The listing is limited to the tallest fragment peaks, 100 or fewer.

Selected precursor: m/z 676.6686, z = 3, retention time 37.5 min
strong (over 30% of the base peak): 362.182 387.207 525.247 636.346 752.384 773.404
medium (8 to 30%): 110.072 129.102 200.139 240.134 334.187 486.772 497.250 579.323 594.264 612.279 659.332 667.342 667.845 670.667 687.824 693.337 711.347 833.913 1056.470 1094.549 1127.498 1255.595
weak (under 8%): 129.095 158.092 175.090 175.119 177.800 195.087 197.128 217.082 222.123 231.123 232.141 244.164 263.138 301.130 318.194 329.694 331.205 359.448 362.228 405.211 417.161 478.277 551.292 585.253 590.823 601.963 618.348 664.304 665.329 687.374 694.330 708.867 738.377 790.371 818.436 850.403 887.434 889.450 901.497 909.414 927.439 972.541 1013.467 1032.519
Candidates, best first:
* (pyro)-QLHYSVSEEAKHGTFVGR [very high]
Chemical formula: C90H134N26O28
Theoretical neutral mass: 2026.9861 Da
Explained intensity: 85%
Cleavages seen: 15 of 17
Measured neutral mass: 2026.984 Da
Stretches of unproven order: Q1-L2, S7-E8
Assignments:
| m/z | ion |
|---|---|
| 110.07 | Imm-H |
| 158.09 | y1-NH3 |
| 175.12 | y1 |
| 195.09 | internal HG |
| 197.13 | a2 |
| 200.14 | internal AK |
| 217.08 | internal SE |
| 232.14 | y2 |
| 301.13 | internal HY |
| 331.21 | y3 |
| 334.19 | a3 |
| 362.18 | b3 |
| 387.21 | y7++ |
| 405.21 | internal GTFV |
| 417.16 | internal SEEA |
| 478.28 | y4 |
| 486.77 | y9++ |
| 497.25 | a4 |
| 525.25 | b4 |
| 551.29 | y10++ |
| 579.32 | y5 |
| 594.26 | b5-H2O |
| 601.96 | y16+++ |
| 612.28 | b5 |
| 636.35 | y6 |
| 659.33 | y12++ |
| 670.67 | precursor-H2O+++ |
| 687.82 | b12-H2O++ |
| 693.34 | b6-H2O |
| 708.87 | y13++ |
| 711.35 | b6 |
| 752.38 | y14++ |
| 773.40 | y7 |
| 833.91 | y15++ |
| 901.50 | y8 |
| 909.41 | b8-H2O |
| 927.44 | b17++ |
| 972.54 | y9 |
| 1056.47 | b9 |
| 1127.50 | b10 |
| 1255.60 | b11 |

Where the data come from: The biological material was derived from Homo sapiens. Precursors were fragmented using HCD.